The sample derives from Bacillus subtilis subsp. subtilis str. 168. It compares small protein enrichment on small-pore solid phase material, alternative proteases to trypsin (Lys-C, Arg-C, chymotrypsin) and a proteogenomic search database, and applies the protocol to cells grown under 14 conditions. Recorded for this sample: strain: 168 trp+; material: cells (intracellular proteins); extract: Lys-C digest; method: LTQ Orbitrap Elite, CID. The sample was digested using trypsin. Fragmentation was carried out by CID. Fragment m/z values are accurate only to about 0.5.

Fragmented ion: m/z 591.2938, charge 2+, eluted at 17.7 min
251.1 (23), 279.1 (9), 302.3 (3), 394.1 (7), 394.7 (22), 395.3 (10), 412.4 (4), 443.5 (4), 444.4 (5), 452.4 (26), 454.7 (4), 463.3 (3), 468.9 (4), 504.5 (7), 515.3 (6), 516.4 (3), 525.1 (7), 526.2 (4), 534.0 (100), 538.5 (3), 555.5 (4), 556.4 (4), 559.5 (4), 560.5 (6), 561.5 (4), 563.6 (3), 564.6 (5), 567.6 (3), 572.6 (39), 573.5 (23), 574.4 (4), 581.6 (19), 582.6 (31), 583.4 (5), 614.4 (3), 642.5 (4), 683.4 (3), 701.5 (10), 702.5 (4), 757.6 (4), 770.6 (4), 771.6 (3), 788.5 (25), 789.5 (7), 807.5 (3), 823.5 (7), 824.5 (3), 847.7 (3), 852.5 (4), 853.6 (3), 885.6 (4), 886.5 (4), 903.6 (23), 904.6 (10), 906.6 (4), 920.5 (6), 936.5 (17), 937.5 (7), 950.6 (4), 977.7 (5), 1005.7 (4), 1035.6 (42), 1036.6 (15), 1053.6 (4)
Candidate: DYDSEGRLVK [99%]
Formula: C50H80N14O19; Mass error: +0.5 ppm; Bonds covered: 9 of 9; Taxon: Bacillus subtilis; Neutral mass: 1180.573 Da; Cleavage: one end was not made by the enzyme; Stretches of unproven order: none
Fragment matches: a2+ at 251.1 | b2+ at 279.1 | b3+ at 394.1 | y7++ at 394.7 | y8++ at 452.4 | b4-H2O+ at 463.3 | y4+ at 515.3 | y9++ at 534.0 | y5-NH3+ at 555.5 | y5+ at 572.6 | prec-H2O++ at 582.6 | y6-H2O+ at 683.4 | y6+ at 701.5 | y6+ isotope at 702.5 | y7-H2O+ at 770.6 | y7+ at 788.5 | y7+ isotope at 789.5 | b7+ at 823.5 | b7+ isotope at 824.5 | y8-H2O+ at 885.6 | y8+ at 903.6 | y8+ isotope at 904.6 | b8+ at 936.5 | b8+ isotope at 937.5 | b9+ at 1035.6 | b9+ isotope at 1036.6